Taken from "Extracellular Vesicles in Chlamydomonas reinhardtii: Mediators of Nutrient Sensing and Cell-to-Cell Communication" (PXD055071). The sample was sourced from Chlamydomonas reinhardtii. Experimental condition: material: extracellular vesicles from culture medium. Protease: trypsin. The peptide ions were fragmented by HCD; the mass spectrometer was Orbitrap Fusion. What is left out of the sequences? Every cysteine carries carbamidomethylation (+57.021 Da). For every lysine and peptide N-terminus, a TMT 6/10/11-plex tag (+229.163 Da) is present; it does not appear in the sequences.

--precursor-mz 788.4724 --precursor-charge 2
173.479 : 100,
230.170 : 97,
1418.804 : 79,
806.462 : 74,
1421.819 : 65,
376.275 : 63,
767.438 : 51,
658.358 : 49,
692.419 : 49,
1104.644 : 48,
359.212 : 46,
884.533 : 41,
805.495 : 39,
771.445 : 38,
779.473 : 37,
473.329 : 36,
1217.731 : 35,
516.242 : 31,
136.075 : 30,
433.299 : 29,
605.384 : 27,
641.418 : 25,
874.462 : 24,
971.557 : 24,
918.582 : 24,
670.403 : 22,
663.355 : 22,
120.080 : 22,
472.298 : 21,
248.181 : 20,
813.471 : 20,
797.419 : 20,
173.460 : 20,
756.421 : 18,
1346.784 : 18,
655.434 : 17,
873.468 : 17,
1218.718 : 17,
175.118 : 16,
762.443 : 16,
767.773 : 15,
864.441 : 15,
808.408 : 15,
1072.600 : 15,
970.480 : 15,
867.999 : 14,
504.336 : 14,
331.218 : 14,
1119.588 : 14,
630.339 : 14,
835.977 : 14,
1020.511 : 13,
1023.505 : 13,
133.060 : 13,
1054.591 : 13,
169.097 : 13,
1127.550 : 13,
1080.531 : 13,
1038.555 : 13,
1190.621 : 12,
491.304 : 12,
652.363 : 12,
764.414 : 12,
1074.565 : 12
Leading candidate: EIGEILSTAGK (near certain)
Modifications: only the fixed ones
Formula: C64[13C]8H124N14[15N]2O22
Precursor mass error: +1.1 ppm
Protein's organism: Chlamydomonas reinhardtii
Neutral mass: 1574.930 Da
Residues the ladder does not order: G3-E4
Annotation: 230.17 (cleaved tag), 331.22 (a1), 359.21 (b1), 376.28 (y1), 433.30 (y2), 472.30 (b2), 504.34 (y3), 605.38 (y4), 658.36 (b4), 692.42 (y5), 771.45 (b5), 779.47 (parent-H2O 2+), 805.50 (y6), 884.53 (b6), 918.58 (y7), 971.56 (b7), 1054.59 (b8-H2O), 1072.60 (b8), 1104.64 (y9), 1217.73 (y10)